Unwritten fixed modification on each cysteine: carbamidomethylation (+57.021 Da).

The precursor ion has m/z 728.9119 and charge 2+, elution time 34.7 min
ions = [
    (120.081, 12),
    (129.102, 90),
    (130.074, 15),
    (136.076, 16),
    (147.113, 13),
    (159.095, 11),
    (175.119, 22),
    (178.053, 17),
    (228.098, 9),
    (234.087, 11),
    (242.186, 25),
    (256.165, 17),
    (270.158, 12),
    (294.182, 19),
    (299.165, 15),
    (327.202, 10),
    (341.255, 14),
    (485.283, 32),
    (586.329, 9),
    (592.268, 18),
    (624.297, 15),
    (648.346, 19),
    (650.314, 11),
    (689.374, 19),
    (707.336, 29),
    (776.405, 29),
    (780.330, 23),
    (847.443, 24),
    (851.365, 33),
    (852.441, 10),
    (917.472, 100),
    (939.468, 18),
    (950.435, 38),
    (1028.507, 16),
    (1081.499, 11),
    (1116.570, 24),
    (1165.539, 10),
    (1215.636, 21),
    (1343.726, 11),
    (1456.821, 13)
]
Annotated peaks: 147.113 (y1) | 294.182 (y2) | 650.314 (y6) | 707.336 (y7) | 917.472 (y9) | 1116.570 (y11) | 1215.636 (y12) | 1343.726 (y13) | 242.186 (b2) | 341.255 (b3) | 129.102 (y1-H2O) | 1028.507 (y10-NH3) | 1456.821 (precursor) | 120.081 (imm F)
Rank 1: LKVAQPLGPSGDFK
Certainty: 70%
Next best: IKVAQPLGPSGDFK [30%]
These differ only by I and L, which have the same mass.
Precursor neutral mass: 1455.809 Da

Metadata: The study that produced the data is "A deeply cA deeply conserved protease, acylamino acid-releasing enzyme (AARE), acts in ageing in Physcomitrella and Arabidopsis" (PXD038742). The study examines the role of acylamino acid-releasing enzymes (AARE), proteases acting on oxidized proteins, in plant ageing in the moss Physcomitrella and in Arabidopsis. Proteomics here covers immunoprecipitations of Citrine-tagged PpAARE isoforms from Physcomitrella protonema to identify the tagged protein and its interaction partners, including other AARE isoforms. Sample details: organism: Physcomitrella patens. Proteins were digested with trypsin. Measurements were performed with Q Exactive as the instrument.